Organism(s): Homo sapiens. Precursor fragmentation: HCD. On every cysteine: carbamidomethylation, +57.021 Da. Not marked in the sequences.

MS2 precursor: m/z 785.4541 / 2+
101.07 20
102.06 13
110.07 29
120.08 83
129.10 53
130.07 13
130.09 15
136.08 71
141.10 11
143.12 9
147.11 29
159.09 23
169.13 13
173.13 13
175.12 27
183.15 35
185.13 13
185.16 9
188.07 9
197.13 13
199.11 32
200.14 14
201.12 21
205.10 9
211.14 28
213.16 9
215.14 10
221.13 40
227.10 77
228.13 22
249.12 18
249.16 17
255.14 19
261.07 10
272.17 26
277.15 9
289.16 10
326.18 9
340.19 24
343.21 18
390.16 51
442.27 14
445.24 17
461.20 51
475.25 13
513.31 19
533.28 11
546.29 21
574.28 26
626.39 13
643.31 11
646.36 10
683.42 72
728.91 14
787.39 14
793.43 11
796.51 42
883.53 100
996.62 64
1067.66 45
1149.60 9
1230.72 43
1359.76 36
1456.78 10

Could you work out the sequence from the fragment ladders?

The precursor's neutral mass is 1568.894 Da, given m/z 785.4541 and charge 2+.

Series: y; read from: C-terminus; start: water plus a proton (19.018):
y1 175.12: +156.10 = R
y2 272.17: +97.05 = P
y3 343.21: +71.04 = A
y4 442.27: +99.06 = V
y5 513.31: +71.04 = A
y6 626.39: +113.08 = L/I
y7 683.42: +57.03 = G
y8 796.51: +113.09 = L/I
y9 883.53: +87.02 = S
y10 996.62: +113.09 = L/I
y11 1067.66: +71.04 = A
y12 1230.72: +163.06 = Y
y13 1359.76: +129.04 = E
Mass difference, last y ion to MH+: 210.14 = possibly L/I + P (order not shown)

Here is the b series, read from the N-terminus and starting from a proton (1.007):
b2 211.14: +210.13 = possibly L/I + P (order not shown)
b3 340.19: +129.05 = E
b5 574.28: +234.09 = possibly A + Y, or F + S (order not shown)

The steps fix [gap 210.13]EYALSLGLAVAPR, where a mass stands for residues that they leave open. L stands for leucine or isoleucine, which have the same mass.

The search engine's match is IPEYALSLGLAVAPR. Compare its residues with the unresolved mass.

- IP: calculated 210.137, observed 210.13
Whole peptide: calculated 1568.893 Da, measured 1568.894.

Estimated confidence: firm
Identified fragments: 102.06 (imm(E)); 136.08 (imm(Y)); 173.13 (int(LS-28)); 175.12 (y1); 183.15 (a2); 185.13 (int(AL)); 199.11 (int(PE-28)); 201.12 (int(LS)); 211.14 (b2); 227.10 (int(PE)); 255.14 (y2-17); 272.17 (y2); 326.18 (y3-17); 340.19 (b3); 343.21 (y3); 390.16 (int(PEY)); 442.27 (y4); 461.20 (int(PEYA)); 513.31 (y5); 546.29 (a5); 574.28 (b5); 626.39 (y6); 683.42 (y7); 728.91 (y14^2); 796.51 (y8); 883.53 (y9); 996.62 (y10); 1067.66 (y11); 1230.72 (y12); 1359.76 (y13)